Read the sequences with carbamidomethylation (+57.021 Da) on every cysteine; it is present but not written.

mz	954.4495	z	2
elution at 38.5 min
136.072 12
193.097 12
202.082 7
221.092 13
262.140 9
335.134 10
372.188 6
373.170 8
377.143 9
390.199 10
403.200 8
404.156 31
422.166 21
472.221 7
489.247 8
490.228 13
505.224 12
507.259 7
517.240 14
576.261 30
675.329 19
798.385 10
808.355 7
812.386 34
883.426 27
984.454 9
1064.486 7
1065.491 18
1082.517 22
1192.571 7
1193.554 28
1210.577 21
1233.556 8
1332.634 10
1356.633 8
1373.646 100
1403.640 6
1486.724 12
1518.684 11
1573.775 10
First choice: GYNSIYQQAAHVADQDK
Reliability: 0.99
Modifications: none
Intensity explained: 83%
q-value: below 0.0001
Source protein: Hemerythrin-like domain-containing protein (SMACR_01557, A0A8S8ZWT3)
Organism: Sordaria macrospora
Precursor neutral mass: 1906.884 Da
Matched peaks:
136.072 12 n/a
193.097 12 a2+
202.082 7 int. NS
221.092 13 b2+
262.140 9 y2+
335.134 10 b3+
372.188 6 y3-H2O+
373.170 8 y3-NH3+
377.143 9 n/a
390.199 10 y3+
403.200 8 n/a
404.156 31 b4-H2O+
422.166 21 b4+
472.221 7 n/a
489.247 8 n/a
490.228 13 n/a
505.224 12 y4+
507.259 7 n/a
517.240 14 b5-H2O+
576.261 30 y5+
675.329 19 y6+
798.385 10 n/a
808.355 7 b7-H2O+
812.386 34 y7+
883.426 27 y8+
984.454 9 n/a
1064.486 7 n/a
1065.491 18 y10-NH3+
1082.517 22 y10+
1192.571 7 y11-H2O+
1193.554 28 y11-NH3+
1210.577 21 y11+
1233.556 8 b11+
1332.634 10 b12+
1356.633 8 n/a
1373.646 100 y12+
1403.640 6 n/a
1486.724 12 y13+
1518.684 11 b14+
1573.775 10 y14+

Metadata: Taxon: Sordaria macrospora. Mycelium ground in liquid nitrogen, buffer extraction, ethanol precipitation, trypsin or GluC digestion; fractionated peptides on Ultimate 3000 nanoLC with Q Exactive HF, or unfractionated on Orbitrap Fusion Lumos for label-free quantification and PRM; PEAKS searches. Digestion protease: trypsin.